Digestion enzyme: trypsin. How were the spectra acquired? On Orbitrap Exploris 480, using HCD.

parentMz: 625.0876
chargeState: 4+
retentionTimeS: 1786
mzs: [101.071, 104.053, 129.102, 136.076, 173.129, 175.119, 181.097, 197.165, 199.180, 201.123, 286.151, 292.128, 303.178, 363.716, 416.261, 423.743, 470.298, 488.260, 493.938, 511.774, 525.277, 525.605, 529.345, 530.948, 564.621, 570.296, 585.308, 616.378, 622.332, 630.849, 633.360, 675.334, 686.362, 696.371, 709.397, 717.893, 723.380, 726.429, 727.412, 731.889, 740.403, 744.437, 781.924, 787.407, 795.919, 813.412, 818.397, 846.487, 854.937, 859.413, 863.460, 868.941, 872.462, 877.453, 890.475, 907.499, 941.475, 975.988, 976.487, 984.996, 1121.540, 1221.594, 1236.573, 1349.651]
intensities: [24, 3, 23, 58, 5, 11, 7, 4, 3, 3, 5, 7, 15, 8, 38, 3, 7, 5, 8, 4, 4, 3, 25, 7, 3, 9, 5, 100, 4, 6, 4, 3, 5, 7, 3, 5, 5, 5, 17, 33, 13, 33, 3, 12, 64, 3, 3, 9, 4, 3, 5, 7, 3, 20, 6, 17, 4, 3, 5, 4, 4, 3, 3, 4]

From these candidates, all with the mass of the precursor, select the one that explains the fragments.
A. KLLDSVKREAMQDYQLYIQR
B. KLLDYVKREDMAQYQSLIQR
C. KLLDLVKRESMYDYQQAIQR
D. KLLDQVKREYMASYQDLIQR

Candidate B, KLLDYVKREDMAQYQSLIQR. A count of matched b and y ions gives 4 for A, 20 for B, 4 for C and 9 for D.

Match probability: 0.99
Ion assignments: imm Q at 101.071; imm M at 104.053; imm Y at 136.076; int SL-CO at 173.129; y1 at 175.119; int SL at 201.123; y2-NH3 at 286.151; int QY at 292.128; y2 at 303.178; y6-H2O²⁺ at 363.716; y3 at 416.261; b4 at 470.298; b12³⁺ at 488.260; y4 at 529.345; b13³⁺ at 530.948; b14³⁺ at 585.308; y5 at 616.378; y15³⁺ at 622.332; b10²⁺ at 630.849; b5 at 633.360; b11²⁺ at 696.371; b12-NH3²⁺ at 723.380; y6-H2O at 726.429; y6-NH3 at 727.412; b12²⁺ at 731.889; y6 at 744.437; b13-NH3²⁺ at 787.407; b13²⁺ at 795.919; b14-NH3²⁺ at 868.941; b14²⁺ at 877.453; y7-NH3 at 890.475; y7 at 907.499; b15²⁺ at 941.475; b16-H2O²⁺ at 975.988; b16-NH3²⁺ at 976.487; b16²⁺ at 984.996